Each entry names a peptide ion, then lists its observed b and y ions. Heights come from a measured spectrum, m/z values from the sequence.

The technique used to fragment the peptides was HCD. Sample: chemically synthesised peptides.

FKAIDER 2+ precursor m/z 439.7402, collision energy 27
<pre>
(175.119, 5) "y1"
(276.171, 16) "b2"
(304.162, 12) "y2"
(347.208, 5) "b3"
(366.206, 24) "y6++"
(419.188, 7) "y3"
(460.292, 1) "b4"
(532.273, 17) "y4"
(575.319, 2) "b5"
(603.310, 100) "y5"
(704.361, 1) "b6"
(731.405, 4) "y6"
</pre>

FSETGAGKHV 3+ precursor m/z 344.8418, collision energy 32
<pre>
(118.086, 7) "y1"
(220.634, 2) "y4++"
(235.108, 5) "b2"
(255.145, 100) "y2"
(256.153, 16) "y5++"
(284.664, 13) "y6++"
(335.188, 17) "y7++"
(364.150, 1) "b3"
(383.240, 5) "y3"
(399.709, 2) "y8++"
(440.262, 23) "y4"
(443.225, 2) "y9++"
(511.299, 14) "y5"
(568.320, 37) "y6"
(669.368, 40) "y7"
</pre>

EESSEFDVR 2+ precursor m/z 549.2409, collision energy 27
<pre>
(175.119, 19) "y1"
(259.092, 25) "b2"
(268.645, 1) "y4++"
(274.187, 83) "y2"
(333.166, 1) "y5++"
(346.124, 3) "b3"
(376.682, 6) "y6++"
(389.214, 43) "y3"
(420.198, 10) "y7++"
(433.157, 1) "b4"
(484.720, 1) "y8++"
(536.283, 100) "y4"
(562.199, 1) "b5"
(665.325, 60) "y5"
(752.357, 42) "y6"
(824.294, 1) "b7"
(839.389, 93) "y7"
(968.432, 3) "y8"
</pre>

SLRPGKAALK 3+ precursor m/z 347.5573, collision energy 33
<pre>
(147.113, 100) "y1"
(179.116, 3) "b3++"
(201.123, 15) "b2"
(260.197, 42) "y2"
(331.234, 26) "y3"
(355.719, 19) "b7++"
(357.224, 47) "b3"
(391.238, 13) "b8++"
(402.271, 30) "y4"
(420.774, 14) "y8++"
(477.316, 17) "y9++"
(511.299, 24) "b5"
(587.388, 7) "y6"
(639.394, 24) "b6"
(684.440, 6) "y7"
(710.431, 9) "b7"
(781.468, 7) "b8"
</pre>

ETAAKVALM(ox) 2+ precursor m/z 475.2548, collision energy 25
<pre>
(166.053, 100) "y1"
(231.098, 12) "b2"
(279.137, 32) "y2"
(302.135, 2) "b3"
(324.691, 1) "y6++"
(350.174, 8) "y3"
(360.210, 10) "y7++"
(373.172, 1) "b4"
(410.733, 4) "y8++"
(449.243, 9) "y4"
(501.267, 1) "b5"
(577.338, 33) "y5"
(600.335, 2) "b6"
(648.375, 36) "y6"
(671.372, 4) "b7"
(719.412, 48) "y7"
(784.456, 6) "b8"
(820.460, 3) "y8"
</pre>

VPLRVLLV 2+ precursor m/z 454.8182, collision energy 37
<pre>
(118.086, 40) "y1"
(197.128, 8) "b2"
(231.170, 18) "y2"
(233.660, 11) "b4++"
(283.195, 5) "b5++"
(405.284, 4) "y7++"
(466.314, 41) "b4"
(565.382, 24) "b5"
(599.424, 12) "y5"
(678.466, 40) "b6"
(712.508, 55) "y6"
(791.550, 14) "b7"
(809.561, 100) "y7"
</pre>

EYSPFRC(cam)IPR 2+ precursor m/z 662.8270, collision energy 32
<pre>
(175.119, 24) "y1"
(272.172, 24) "y2"
(293.113, 16) "b2"
(351.197, 2) "y5++"
(380.145, 3) "b3"
(385.256, 6) "y3"
(473.258, 13) "y7++"
(516.774, 9) "y8++"
(545.286, 15) "y4"
(598.306, 100) "y9++"
(780.367, 3) "b6"
(940.398, 8) "b7"
(945.509, 2) "y7"
(1053.482, 15) "b8"
(1150.535, 5) "b9"
</pre>

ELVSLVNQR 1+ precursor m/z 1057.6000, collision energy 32
<pre>
(175.119, 100) "y1"
(243.134, 26) "b2"
(303.178, 26) "y2"
(417.220, 31) "y3"
(429.234, 57) "b4"
(542.318, 60) "b5"
(641.387, 29) "b6"
(883.488, 21) "b8"
(928.557, 61) "y8"
</pre>

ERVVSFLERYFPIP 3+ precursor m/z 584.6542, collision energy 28
<pre>
(116.071, 45) "y1"
(416.240, 1) "b7++"
(461.245, 1) "y7++"
(558.812, 3) "b9++"
(571.320, 1) "b5"
(640.343, 17) "b10++"
(713.878, 54) "b11++"
(718.388, 1) "b6"
(762.404, 4) "b12++"
(818.946, 100) "b13++"
(921.483, 1) "y7"
(960.515, 1) "b8"
</pre>